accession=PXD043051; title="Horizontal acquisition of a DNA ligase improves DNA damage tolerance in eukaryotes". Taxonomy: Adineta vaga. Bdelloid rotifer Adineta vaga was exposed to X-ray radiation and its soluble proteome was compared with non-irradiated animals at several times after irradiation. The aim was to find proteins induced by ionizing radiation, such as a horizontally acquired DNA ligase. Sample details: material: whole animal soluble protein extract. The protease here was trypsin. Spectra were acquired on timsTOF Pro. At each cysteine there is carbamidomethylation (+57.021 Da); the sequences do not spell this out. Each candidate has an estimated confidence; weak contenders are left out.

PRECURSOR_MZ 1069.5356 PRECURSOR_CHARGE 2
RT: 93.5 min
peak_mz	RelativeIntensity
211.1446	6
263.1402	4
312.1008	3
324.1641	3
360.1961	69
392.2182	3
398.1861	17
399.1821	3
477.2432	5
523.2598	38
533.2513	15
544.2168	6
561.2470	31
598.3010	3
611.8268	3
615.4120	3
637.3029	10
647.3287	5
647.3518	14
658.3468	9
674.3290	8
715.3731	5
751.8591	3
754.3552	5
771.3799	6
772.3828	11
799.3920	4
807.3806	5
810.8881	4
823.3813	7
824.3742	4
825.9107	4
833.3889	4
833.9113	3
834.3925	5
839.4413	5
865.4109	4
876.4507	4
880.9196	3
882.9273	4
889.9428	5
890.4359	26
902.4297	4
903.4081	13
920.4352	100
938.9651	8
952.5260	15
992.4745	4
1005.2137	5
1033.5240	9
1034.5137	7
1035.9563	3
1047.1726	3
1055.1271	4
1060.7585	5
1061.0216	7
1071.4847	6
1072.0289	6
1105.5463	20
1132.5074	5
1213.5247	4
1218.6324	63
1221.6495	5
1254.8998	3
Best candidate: HEPIGICGQIIPWNYPIM
Confidence in the match: almost certain
Mods: only the fixed ones
Elemental formula: C99H148N24O25S2
Calculated monoisotopic mass: 2137.0489 Da
Error: +3.6 ppm
Bonds covered: 10 of 17
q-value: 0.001
Observed mass: 2137.057 Da
Order not shown by the fragments: H1-I4, G5-I6, G8-I10, I17-M18
Peak annotations:
- 211.1446: PI internal
- 263.1402: y2
- 360.1961: y3
- 398.1861: PWN internal
- 477.2432: b4
- 523.2598: y4
- 561.2470: PWNY internal
- 598.3010: PIGICG internal
- 637.3029: y5
- 647.3518: b6
- 658.3468: b12++
- 771.3799: PWNYPI internal
- 807.3806: b7
- 823.3813: y6
- 889.9428: b15++
- 903.4081: y7-NH3
- 920.4352: y7
- 1033.5240: y8
- 1061.0216: parent-NH3++
- 1105.5463: b10
- 1218.6324: b11